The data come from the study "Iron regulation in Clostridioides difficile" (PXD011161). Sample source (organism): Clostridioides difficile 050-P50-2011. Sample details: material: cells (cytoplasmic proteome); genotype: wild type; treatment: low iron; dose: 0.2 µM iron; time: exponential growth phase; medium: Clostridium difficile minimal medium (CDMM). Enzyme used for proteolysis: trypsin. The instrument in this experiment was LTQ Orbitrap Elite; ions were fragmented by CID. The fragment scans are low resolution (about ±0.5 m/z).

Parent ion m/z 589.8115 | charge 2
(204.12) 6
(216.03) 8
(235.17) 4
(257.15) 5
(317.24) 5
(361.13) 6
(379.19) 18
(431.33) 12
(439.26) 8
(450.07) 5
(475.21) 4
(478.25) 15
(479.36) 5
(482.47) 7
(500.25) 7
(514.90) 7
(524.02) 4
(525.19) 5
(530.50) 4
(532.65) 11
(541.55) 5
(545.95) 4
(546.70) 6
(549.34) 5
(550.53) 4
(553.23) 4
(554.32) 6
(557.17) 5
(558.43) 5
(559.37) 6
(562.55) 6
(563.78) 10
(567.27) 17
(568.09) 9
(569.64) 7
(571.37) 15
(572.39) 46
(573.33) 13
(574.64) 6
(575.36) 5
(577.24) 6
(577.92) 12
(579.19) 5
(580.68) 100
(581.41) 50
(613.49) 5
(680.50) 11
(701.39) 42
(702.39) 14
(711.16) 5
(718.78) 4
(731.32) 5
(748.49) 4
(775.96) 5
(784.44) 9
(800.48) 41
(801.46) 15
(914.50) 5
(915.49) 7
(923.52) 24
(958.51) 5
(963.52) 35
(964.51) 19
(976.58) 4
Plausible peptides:
1. NTYVNGVNIGK, 99%
Modified residues: none
Calculated mass: 1177.6091 Da
Matched intensity: 47%
Cleavages seen: 6 of 10
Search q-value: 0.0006
Observed mass: 1177.608 Da
Stretches of unproven order: N1-T2, N5-V7, G10-K11
Peak identities:
  204.12 y2
  216.03 b2
  317.24 y3
  361.13 b3-18
  379.19 b3
  431.33 y4
  478.25 b4
  479.36 b4 13C
  575.36 b5-17
  580.68 prec-18^2+
  701.39 y7
  702.39 y7 13C
  731.32 b7-17
  748.49 b7
  800.48 y8
  801.46 y8 13C
  958.51 b9-17
  963.52 y9
  964.51 y9 13C